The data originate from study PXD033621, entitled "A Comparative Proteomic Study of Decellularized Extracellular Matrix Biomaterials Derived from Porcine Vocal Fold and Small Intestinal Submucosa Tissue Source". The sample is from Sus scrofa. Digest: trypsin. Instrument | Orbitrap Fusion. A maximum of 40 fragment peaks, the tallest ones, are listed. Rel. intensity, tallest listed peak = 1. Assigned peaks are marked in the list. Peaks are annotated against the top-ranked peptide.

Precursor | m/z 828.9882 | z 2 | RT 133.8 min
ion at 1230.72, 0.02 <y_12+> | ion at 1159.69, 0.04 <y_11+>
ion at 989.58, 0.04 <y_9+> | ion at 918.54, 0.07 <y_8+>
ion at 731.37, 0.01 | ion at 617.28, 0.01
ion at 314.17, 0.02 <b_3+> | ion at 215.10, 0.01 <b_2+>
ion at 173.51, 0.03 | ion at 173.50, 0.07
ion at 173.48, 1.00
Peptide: DVVLAGLAPSLAVYLR, 90%
Mods: none
Formula: C77H129N19O21
Calculated monoisotopic mass: 1655.9610 Da
Precursor error: +0.5 ppm
Bond coverage: 6 of 15
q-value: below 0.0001
Residues the ladder does not order: D1-V2, G6-L7, P9-R16